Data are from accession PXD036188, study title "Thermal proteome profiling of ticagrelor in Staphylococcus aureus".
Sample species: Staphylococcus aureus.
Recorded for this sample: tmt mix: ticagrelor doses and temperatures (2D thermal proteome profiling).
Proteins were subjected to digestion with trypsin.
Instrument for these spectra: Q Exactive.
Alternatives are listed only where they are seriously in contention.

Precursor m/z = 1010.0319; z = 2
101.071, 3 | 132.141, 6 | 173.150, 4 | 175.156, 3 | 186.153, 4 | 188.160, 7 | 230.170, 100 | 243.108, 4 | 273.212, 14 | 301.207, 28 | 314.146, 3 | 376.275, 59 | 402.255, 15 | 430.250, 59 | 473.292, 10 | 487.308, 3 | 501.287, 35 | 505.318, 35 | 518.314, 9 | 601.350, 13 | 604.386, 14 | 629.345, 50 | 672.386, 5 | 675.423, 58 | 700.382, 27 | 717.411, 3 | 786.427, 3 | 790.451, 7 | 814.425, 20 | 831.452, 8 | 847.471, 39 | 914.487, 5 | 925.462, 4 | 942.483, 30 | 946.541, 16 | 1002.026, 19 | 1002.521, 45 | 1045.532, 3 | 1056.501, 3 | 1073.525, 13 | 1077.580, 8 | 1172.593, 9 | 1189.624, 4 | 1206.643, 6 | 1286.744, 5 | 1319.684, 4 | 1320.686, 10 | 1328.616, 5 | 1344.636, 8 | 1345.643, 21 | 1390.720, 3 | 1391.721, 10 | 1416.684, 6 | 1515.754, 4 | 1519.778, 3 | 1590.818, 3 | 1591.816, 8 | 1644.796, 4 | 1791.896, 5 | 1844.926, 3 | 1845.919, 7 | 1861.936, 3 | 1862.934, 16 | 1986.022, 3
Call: [+229.1629]-AEAQANQMVGDAVEK[+229.1629] (99%)
Calculated mass: 2018.0508 Da
Precursor mass error: -0.8 ppm
Share of listed intensity explained: 75%
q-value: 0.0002
Measured neutral mass: 2018.049 Da
Peak labels: {"376.275": "y(1)", "505.318": "y(2)", "604.386": "y(3)", "675.423": "y(4)", "790.451": "y(5)", "847.471": "y(6)", "946.541": "y(7)", "1077.580": "y(8)", "1319.684": "y(10)", "1390.720": "y(11)", "301.207": "b(1)", "430.250": "b(2)", "501.287": "b(3)", "629.345": "b(4)", "700.382": "b(5)", "814.425": "b(6)", "942.483": "b(7)", "1073.525": "b(8)", "1172.593": "b(9)", "1344.636": "b(11)", "487.308": "y(2)-H2O", "925.462": "b(7)-NH3", "1056.501": "b(8)-NH3", "273.212": "a(1)", "402.255": "a(2)", "473.292": "a(3)", "601.350": "a(4)", "672.386": "a(5)", "786.427": "a(6)", "914.487": "a(7)", "1045.532": "a(8)", "243.108": "internal-NQ", "314.146": "internal-QAN", "101.071": "immonium Q", "230.170": "tag ion"}